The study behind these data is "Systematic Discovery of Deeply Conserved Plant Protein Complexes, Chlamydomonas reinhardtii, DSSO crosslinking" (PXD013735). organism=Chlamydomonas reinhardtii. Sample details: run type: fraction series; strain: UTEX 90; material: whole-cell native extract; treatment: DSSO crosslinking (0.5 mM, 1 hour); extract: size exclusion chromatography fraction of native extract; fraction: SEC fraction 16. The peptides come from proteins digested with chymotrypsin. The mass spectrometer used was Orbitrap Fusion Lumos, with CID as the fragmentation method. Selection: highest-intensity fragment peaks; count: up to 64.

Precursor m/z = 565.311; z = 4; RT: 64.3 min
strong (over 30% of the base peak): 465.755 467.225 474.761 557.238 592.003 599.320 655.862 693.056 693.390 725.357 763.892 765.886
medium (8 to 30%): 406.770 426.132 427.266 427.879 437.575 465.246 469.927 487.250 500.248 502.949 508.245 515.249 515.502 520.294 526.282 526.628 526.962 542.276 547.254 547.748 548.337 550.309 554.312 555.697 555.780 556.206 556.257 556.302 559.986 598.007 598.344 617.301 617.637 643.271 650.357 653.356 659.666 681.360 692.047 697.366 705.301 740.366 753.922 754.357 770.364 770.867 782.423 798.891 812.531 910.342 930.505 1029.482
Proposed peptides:
1. RRTALQAEAEALPVATIERY [0.90]
Modified residues: none; Molecular formula: C98H164N30O31; Theoretical neutral mass: 2257.2179 Da; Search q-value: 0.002; Protein match: PF6 protein (CHLRE_10g434400v5, Q9ATK5); Location: 729-748; Organism: Chlamydomonas reinhardtii; Residues the ladder does not order: R2-A11, T16-I17, E18-R19
Peaks accounted for:
655.862	b12++
693.390	b19+++ iso1
465.755	y8-H2O++
693.056	b19+++
467.225	y3
599.320	b11++
474.761	y8++
526.962	b15+++ iso1
598.344	b17+++ iso1
526.628	b15+++
598.007	b17+++
681.360	y5
469.927	b13+++
930.505	y8-H2O
502.949	b14+++
753.922	b14++
526.282	y19++++
437.575	b12+++